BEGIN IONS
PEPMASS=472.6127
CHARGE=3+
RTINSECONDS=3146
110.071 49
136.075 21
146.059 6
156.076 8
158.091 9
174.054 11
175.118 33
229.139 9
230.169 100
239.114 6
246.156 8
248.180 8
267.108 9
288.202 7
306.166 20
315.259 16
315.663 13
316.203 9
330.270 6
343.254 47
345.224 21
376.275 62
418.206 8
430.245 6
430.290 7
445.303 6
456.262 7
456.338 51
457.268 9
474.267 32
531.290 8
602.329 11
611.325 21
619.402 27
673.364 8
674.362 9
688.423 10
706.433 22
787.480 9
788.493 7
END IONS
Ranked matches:
1. [TMT6plex]-LLYSVHEGIR - almost certain, 99%
PTMs: a TMT 6/10/11-plex tag on the N-terminus; Molecular formula: C62[13C]4H107N16[15N]O17; Error: +1.9 ppm; Matched intensity: 68%; Bond coverage: 9 of 9; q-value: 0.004; Observed mass: 1414.816 Da; Termini: one end was not made by the enzyme
Fragment assignments: 230.169 -> intact tag; 456.338 -> b2; 110.071 -> immonium H; 343.254 -> b1; 175.118 -> y1; 474.267 -> y4; 619.402 -> b3; 706.433 -> b4; 611.325 -> y5; 136.075 -> immonium Y; 345.224 -> y3; 306.166 -> y5^2+; 315.259 -> a1; 688.423 -> b4-18; 158.091 -> y1-17; 267.108 -> int(HE); 288.202 -> y2; 239.114 -> int(HE-28)

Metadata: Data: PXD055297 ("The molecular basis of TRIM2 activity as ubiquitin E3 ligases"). Organisms in this study: Homo sapiens and Mus musculus. Experimental condition: method: TMT isobaric labelling, high pH reversed-phase fractionation, nanoLC-MS/MS DDA; fraction: fraction 3. The protease here was trypsin. Ions fragmented via HCD.